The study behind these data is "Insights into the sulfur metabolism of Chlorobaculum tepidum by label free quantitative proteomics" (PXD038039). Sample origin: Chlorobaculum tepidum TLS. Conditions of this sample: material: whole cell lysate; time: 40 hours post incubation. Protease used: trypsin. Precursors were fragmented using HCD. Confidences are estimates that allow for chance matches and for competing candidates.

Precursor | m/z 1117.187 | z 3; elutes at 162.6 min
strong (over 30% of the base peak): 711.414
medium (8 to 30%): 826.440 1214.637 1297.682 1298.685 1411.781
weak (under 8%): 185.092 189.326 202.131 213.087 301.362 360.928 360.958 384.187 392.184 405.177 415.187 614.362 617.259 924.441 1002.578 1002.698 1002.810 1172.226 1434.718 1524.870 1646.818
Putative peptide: SAGVDYLFAPSTEAMYPDGYSTSIDPGPIATR
Match probability: 60%
Precursor neutral mass: 3348.539 Da
Ions assigned: 614.362 [y6] | 711.414 [y7] | 826.440 [y8] | 1214.637 [y12] | 1434.718 [y14] | 924.441 [b9] | 185.092 [int. PS] | 213.087 [int. PD] | 392.184 [int. DYL] | 617.259 [int. PSTEAM]